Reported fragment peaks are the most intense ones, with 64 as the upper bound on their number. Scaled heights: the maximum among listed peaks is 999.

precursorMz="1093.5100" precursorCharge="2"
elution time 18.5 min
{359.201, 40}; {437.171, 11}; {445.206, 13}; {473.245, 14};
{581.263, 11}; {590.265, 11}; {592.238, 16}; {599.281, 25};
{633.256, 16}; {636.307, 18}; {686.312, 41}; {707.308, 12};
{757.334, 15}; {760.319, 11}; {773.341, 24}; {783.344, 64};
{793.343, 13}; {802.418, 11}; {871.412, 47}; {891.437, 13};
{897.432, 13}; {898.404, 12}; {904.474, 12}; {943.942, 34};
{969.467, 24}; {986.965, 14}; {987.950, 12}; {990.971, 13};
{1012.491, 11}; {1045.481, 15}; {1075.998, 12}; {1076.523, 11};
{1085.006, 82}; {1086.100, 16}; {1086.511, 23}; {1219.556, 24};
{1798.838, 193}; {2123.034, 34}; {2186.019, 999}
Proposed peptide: VNSSGPGSSFGELALM(+15.99)YNSPR
Confidence: confident, 99%
PTMs: oxidation on M16 | Calculated monoisotopic mass: 2185.0110 Da | Precursor error: -2.5 ppm | Intensity explained: 81% | Bond coverage: 11 of 20 | Neutral mass: 2185.005 Da
Fragment matches:
{359.201, 40} <y3>; {437.171, 11} <none>; {445.206, 13} <b5>; {473.245, 14} <y4>;
{581.263, 11} <b7-H2O>; {590.265, 11} <none>; {592.238, 16} <none>; {599.281, 25} <b7>;
{633.256, 16} <none>; {636.307, 18} <y5>; {686.312, 41} <b8>; {707.308, 12} <none>;
{757.334, 15} <none>; {760.319, 11} <none>; {773.341, 24} <b9>; {783.344, 64} <y6>;
{793.343, 13} <none>; {802.418, 11} <none>; {871.412, 47} <y16 2+>; {891.437, 13} <none>;
{897.432, 13} <none>; {898.404, 12} <none>; {904.474, 12} <none>; {943.942, 34} <none>;
{969.467, 24} <none>; {986.965, 14} <y19 2+>; {987.950, 12} <none>; {990.971, 13} <none>;
{1012.491, 11} <none>; {1045.481, 15} <none>; {1075.998, 12} <none>; {1076.523, 11} <none>;
{1085.006, 82} <precursor-NH3 2+>; {1086.100, 16} <none>; {1086.511, 23} <none>; {1219.556, 24} <b13>;
{1798.838, 193} <y17>; {2123.034, 34} <none>; {2186.019, 999} <precursor>

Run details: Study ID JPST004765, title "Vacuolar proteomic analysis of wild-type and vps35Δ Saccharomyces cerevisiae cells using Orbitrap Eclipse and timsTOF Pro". This sample is of Saccharomyces cerevisiae origin. The sample: strain: BY4741; material: isolated vacuoles; genotype: wild type; time: stationary phase. The proteins underwent trypsin digestion.